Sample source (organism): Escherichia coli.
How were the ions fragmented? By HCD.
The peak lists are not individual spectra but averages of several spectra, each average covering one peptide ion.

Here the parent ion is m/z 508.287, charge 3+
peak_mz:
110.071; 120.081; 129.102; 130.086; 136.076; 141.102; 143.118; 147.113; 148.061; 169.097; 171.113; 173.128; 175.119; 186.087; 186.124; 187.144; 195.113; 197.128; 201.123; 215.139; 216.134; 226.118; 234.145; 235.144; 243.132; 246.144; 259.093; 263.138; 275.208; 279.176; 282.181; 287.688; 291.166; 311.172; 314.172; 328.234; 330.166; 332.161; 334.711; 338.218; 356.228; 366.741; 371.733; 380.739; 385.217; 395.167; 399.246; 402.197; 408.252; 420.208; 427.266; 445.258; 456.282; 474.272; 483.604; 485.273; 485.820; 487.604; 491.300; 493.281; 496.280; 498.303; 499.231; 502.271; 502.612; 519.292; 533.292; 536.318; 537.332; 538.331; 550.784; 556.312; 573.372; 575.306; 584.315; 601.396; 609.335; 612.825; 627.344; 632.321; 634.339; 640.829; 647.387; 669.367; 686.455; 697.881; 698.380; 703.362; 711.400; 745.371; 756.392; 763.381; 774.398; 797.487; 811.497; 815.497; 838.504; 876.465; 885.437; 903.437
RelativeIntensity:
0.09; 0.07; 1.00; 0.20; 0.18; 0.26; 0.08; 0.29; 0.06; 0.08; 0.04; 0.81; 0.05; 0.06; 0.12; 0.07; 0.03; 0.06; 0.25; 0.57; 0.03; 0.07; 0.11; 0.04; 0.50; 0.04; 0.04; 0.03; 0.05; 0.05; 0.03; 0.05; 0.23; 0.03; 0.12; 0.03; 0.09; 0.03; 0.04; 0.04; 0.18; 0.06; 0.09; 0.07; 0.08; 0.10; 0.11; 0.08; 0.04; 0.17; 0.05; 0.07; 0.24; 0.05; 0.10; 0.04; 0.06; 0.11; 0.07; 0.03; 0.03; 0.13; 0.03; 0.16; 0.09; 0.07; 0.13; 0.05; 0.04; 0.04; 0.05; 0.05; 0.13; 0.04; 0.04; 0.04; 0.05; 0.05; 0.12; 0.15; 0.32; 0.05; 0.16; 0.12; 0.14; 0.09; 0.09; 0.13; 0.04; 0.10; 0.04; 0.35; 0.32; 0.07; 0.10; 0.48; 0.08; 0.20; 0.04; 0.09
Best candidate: (+57.02)-KGIYKLETLEGSK
P(correct): 0.60
Close rivals: K(+57.02)GIYKLETIEGSK [0.30]; K(+57.02)GIYKLETLEGSK [0.10]
Fragment ions for the first candidate: 147.113 -> y(1); 234.145 -> y(2); 291.166 -> y(3); 420.208 -> y(4); 533.292 -> y(5); 634.339 -> y(6); 763.381 -> y(7); 876.465 -> y(8); 584.315 -> y(10)^2; 669.367 -> y(12)^2; 186.124 -> b(1); 356.228 -> b(3); 519.292 -> b(4); 647.387 -> b(5); 380.739 -> b(6)^2; 445.258 -> b(7)^2; 129.102 -> y(1)-18; 130.086 -> y(1)-17; 216.134 -> y(2)-18; 402.197 -> y(4)-18; 745.371 -> y(7)-18; 575.306 -> y(10)-18^2; 226.118 -> b(2)-17; 338.218 -> b(3)-18; 371.733 -> b(6)-18^2; 328.234 -> a(3); 491.300 -> a(4); 502.612 -> precursor-17^3; 136.076 -> imm Y; 235.144 -> y(2) isotope